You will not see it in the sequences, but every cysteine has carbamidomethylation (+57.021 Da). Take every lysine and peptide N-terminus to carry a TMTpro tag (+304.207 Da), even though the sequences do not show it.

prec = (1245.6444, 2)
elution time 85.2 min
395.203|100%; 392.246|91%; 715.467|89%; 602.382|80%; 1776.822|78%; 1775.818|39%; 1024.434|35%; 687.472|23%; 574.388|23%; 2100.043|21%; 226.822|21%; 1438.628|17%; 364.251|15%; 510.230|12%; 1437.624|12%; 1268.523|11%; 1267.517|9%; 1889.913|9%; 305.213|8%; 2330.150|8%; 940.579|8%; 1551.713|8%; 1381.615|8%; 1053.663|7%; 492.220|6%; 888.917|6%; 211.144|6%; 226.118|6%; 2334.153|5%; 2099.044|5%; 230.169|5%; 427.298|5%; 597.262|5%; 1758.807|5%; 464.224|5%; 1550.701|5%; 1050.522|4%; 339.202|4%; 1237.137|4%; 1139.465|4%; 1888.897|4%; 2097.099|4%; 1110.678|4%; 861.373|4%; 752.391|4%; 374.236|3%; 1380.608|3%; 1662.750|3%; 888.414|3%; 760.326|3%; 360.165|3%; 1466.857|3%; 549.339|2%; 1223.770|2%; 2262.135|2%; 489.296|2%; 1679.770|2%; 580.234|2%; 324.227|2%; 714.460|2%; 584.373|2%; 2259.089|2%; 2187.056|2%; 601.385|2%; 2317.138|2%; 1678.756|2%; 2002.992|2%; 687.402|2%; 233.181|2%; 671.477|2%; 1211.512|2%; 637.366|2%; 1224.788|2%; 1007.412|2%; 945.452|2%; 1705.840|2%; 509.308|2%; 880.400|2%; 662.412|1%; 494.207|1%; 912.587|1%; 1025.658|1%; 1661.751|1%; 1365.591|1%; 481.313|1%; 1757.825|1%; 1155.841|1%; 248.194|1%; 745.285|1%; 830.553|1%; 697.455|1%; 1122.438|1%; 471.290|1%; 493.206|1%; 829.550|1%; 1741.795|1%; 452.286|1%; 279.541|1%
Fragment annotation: 395.20 is y3 +GYR | 510.23 is y4 +N(deam) | 597.26 is y5 +S | 760.33 is y6 +Y | 861.37 is y7 +T | 1024.43 is y8 +Y | 1139.47 is y9 +D | 1267.52 is y11 +GA | 1380.61 is y12 +L | 1437.62 is y13 +G | 1550.70 is y14 +L | 1678.76 is y15 +Q | 1775.82 is y16 +P | 888.41 is y16(2+) | 1888.90 is y17 +L | 2099.04 is y19 +PL | 392.25 is b1 +S | 489.30 is b2 +P | 602.38 is b3 +L | 715.47 is b4 +L | 940.58 is b6 +PQ | 1053.66 is b7 +L | 1110.68 is b8 +G | 1223.77 is b9 +L | 1466.86 is b12 +GAD | 492.22 is y4-H2O | 493.21 is y4-NH3 | 580.23 is y5-NH3 | 1007.41 is y8-NH3 | 1122.44 is y9-NH3 | 1661.75 is y15-NH3 | 1757.83 is y16-H2O | 1758.81 is y16-NH3 | 471.29 is b2-H2O | 584.37 is b3-H2O | 697.46 is b4-H2O | 364.25 is a1 | 574.39 is a3 | 687.47 is a4 | 912.59 is a6 | 1237.14 is parent-NH3(2+) | 211.14 is internal-PL | 226.12 is internal-PQ | 324.23 is internal-PLL | 339.20 is internal-LPQ | 452.29 is internal-LLPQ | 509.31 is internal-PQLGL | 549.34 is internal-PLLPQ | 305.21 is intact tag | 888.92 is y16(2+)+i | 1268.52 is y11+i | 1438.63 is y13+i | 1551.71 is y14+i | 1679.77 is y15+i | 1776.82 is y16+i
Putative peptide: SPLLPQLGLGADYTYSN(deam)GYR (99%)
Modified residues: deamidation on N17
Formula: C107[13C]7H173N25[15N]2O35
Explained intensity: 83%
Cleavages seen: 16 of 19

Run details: Protein cleavage by trypsin. The spectra were recorded on Orbitrap Fusion Lumos.